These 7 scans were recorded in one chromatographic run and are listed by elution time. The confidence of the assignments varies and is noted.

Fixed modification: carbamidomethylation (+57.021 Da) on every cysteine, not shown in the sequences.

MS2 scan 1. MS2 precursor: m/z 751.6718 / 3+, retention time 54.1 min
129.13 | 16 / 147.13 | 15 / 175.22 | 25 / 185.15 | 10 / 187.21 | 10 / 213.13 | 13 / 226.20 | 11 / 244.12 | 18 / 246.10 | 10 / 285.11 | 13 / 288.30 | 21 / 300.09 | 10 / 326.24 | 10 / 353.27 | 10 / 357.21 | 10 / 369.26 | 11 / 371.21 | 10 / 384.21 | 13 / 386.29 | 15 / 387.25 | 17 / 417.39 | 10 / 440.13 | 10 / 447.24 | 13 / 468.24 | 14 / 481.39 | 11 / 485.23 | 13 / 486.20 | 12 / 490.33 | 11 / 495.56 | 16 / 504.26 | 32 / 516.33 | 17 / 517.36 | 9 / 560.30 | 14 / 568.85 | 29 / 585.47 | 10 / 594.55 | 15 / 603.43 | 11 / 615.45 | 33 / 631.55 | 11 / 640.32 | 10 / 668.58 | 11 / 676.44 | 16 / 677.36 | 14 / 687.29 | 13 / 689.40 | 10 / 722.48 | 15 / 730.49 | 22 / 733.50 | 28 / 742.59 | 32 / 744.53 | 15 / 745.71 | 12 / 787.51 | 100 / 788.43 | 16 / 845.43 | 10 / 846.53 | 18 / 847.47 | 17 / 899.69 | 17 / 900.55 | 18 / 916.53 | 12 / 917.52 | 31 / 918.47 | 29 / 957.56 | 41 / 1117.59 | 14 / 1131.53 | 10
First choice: unassigned

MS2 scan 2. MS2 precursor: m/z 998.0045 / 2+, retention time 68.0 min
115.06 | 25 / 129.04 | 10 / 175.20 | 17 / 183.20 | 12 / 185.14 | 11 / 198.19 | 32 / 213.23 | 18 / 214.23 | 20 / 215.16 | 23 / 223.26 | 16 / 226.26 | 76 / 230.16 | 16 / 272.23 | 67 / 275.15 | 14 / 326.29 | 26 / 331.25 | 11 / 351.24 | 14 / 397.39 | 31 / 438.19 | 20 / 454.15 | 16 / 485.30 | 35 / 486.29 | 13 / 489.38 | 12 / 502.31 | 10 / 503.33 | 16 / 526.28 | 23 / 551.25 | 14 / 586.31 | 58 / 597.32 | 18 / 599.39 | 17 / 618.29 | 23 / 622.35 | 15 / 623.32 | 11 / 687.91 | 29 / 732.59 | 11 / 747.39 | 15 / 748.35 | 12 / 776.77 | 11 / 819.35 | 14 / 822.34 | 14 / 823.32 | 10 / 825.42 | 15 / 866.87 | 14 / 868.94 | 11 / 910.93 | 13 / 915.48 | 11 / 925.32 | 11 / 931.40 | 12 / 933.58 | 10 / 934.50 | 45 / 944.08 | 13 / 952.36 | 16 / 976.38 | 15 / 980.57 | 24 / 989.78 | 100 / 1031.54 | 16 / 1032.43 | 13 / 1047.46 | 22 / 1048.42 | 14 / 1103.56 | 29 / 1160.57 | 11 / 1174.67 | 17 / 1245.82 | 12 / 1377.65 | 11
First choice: [Delta:H(2)C(2)]-AQPDLAEAAATTTENPLQK, high, 90%
Peak annotations: 129.04 y1-H2O; 198.19 a2; 226.26 b2; 275.15 y2; 438.19 b4; 485.30 y4; 486.29 y4 isotope; 551.25 b5; 599.39 y5; 622.35 b6; 822.34 b8; 1031.54 y9; 1032.43 y9 isotope; 1047.46 b11-H2O; 1048.42 b11-H2O isotope

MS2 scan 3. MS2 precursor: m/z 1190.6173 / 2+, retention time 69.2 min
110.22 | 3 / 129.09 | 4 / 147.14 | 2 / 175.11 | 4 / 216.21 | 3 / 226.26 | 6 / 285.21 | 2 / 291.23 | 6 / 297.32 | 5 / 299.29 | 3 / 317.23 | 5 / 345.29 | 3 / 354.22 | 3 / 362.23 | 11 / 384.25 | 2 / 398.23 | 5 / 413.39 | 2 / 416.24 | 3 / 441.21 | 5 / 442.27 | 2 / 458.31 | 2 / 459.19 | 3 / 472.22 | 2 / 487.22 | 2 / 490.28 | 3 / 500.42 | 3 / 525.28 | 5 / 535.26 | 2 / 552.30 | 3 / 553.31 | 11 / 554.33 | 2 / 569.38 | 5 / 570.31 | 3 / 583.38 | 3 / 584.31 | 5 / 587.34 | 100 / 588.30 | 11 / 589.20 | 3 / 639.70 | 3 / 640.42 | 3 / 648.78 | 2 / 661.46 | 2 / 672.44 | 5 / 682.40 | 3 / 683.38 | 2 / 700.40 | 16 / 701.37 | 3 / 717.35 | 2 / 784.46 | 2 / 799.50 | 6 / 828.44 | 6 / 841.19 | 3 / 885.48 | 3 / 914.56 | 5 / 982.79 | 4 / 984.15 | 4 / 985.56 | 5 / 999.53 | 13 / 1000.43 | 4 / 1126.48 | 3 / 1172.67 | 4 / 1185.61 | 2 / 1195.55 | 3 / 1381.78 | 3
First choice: SQTVHFQGNPVTVAN[Deamidated]VIPQAGSK, high, 95%
Peak annotations: 110.22 imm(H); 129.09 y1-H2O; 147.14 y1; 291.23 y3; 299.29 b3-H2O; 317.23 b3; 345.29 y4-NH3; 362.23 y4; 398.23 b4-H2O; 416.24 b4; 472.22 y5-H2O; 490.28 y5; 525.28 a5; 535.26 b5-H2O; 553.31 b5; 554.33 b5 isotope; 569.38 y6-H2O; 587.34 y6; 588.30 y6 isotope; 672.44 a6; 700.40 b6 or y7; 799.50 y8; 828.44 b7; 885.48 b8; 914.56 y9; 985.56 y10; 999.53 b9; 1000.43 b9 isotope; 1185.61 y12; 1195.55 b11; 1381.78 y14

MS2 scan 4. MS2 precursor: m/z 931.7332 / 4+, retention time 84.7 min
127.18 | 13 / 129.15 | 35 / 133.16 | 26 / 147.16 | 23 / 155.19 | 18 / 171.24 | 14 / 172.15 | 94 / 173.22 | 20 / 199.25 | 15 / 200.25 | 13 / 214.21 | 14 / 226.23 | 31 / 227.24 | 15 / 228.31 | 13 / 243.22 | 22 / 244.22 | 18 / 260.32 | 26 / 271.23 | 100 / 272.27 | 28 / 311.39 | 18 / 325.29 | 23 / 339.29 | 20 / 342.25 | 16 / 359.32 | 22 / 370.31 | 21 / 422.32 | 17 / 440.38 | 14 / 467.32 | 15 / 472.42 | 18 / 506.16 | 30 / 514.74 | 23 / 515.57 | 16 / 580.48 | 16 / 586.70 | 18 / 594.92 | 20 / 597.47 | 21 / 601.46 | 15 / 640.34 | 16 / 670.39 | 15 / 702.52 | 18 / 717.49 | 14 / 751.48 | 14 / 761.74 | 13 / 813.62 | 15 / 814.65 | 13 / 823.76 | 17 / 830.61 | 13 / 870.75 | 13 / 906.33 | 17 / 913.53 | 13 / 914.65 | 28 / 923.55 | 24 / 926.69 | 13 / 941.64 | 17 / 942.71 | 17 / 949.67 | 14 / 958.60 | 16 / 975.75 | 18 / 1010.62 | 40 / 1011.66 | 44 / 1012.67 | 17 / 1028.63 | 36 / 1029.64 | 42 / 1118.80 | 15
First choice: GNVVNLSLGFSHPVD[Dehydrated]HQLPAGITAECPTQTEIVLK, very low, 10%; GNVVNLS[Dehydrated]LGFSHPVDHQLPAGITAECPTQTEIVLK, very low, 10%; GNVVNLSLGFS[Dehydrated]HPVDHQLPAGITAECPTQTEIVLK, very low, 5%
Peak annotations, taking the likeliest candidate: 129.15 y1-H2O; 147.16 y1; 172.15 b2; 243.22 a3 or y2-NH3; 260.32 y2; 271.23 b3; 342.25 a4 or y3-NH3; 359.32 y3; 370.31 b4; 467.32 b5-NH3; 472.42 y4; 594.92 y10^2+; 597.47 b6; 601.46 y5; 702.52 y6; 830.61 y7; 914.65 y17^2+ or y8-NH3; 1010.62 y9-H2O; 1011.66 y9-NH3; 1012.67 y9-NH3 isotope; 1028.63 y9

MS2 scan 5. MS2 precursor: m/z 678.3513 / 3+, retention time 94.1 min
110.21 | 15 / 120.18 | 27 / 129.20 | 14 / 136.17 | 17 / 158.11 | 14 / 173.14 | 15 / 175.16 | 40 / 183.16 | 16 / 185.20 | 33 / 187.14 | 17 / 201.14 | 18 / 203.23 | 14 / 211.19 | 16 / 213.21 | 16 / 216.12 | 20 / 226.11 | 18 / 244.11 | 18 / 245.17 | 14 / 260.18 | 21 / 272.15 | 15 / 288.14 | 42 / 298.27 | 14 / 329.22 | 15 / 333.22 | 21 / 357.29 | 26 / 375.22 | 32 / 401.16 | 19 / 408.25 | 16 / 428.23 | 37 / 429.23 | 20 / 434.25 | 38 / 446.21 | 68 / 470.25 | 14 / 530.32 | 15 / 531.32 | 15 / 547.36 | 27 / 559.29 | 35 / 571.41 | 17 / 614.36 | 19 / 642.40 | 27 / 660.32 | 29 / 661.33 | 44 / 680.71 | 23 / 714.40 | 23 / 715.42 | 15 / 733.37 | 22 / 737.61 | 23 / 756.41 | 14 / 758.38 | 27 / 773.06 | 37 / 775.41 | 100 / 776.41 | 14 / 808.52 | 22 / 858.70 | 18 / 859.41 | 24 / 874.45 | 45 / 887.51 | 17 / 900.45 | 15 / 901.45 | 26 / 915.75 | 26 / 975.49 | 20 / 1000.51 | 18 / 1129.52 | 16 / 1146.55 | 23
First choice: [Delta:H(2)C(2)]-FNSAITNLGNTVNNLTSAR, high, 90%
Peak annotations: 120.18 imm(F); 158.11 y1-NH3; 175.16 y1; 260.18 a2; 288.14 b2; 333.22 y3; 375.22 b3; 428.23 b4-H2O; 434.25 y4; 446.21 b4; 531.32 a5; 547.36 y5; 559.29 b5; 571.41 b11-H2O^2+; 642.40 b6-H2O; 660.32 b6; 661.33 y6; 756.41 b7-H2O; 758.38 y7-NH3; 775.41 y7; 776.41 y7 isotope; 874.45 y8; 887.51 b8; 975.49 y9; 1129.52 y11-NH3; 1146.55 y11

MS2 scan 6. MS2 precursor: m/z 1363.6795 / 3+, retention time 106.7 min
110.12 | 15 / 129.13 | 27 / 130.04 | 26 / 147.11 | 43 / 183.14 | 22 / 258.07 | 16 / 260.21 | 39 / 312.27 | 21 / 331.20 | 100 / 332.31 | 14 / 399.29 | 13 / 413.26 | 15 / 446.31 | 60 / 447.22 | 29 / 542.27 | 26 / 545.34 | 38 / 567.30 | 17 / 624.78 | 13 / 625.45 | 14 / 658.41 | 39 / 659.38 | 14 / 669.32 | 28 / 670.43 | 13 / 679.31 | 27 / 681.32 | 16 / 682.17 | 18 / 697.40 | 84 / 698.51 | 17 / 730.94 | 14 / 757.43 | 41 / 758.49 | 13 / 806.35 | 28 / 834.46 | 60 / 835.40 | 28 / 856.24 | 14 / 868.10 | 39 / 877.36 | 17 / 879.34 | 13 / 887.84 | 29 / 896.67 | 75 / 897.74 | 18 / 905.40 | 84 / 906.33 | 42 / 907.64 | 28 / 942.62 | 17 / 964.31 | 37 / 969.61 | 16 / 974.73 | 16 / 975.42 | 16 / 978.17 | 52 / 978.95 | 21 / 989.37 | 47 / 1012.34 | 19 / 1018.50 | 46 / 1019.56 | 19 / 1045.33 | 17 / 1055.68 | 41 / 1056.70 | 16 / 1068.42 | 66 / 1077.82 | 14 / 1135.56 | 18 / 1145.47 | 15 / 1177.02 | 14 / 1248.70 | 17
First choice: unidentified

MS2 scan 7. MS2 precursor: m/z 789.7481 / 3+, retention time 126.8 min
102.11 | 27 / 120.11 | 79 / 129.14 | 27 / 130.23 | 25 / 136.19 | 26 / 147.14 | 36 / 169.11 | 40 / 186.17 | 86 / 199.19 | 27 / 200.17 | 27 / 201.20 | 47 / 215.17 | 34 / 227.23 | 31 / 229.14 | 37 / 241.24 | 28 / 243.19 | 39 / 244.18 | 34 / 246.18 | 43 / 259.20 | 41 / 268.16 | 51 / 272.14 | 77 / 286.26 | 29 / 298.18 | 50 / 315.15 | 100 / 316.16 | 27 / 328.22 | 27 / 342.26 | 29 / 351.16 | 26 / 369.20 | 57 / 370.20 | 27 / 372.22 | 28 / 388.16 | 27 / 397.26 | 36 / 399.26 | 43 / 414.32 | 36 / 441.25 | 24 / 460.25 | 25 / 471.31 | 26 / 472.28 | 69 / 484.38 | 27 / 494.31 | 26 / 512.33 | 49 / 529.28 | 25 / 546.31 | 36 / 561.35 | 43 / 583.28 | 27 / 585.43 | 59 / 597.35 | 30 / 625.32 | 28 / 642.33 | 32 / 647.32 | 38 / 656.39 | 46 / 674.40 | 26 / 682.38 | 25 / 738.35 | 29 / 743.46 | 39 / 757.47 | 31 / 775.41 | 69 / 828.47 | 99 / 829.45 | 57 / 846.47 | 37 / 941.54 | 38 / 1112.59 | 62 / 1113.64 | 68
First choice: no reliable match

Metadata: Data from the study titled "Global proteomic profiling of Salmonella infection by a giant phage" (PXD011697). The sample: organism: Salmonella enterica serovar Typhimurium; material: cells; medium: M9CA medium with glucose. The protease here was trypsin. Acquisition was done on Orbitrap Fusion Lumos. MS2 resolution: low (0.5 m/z tolerance).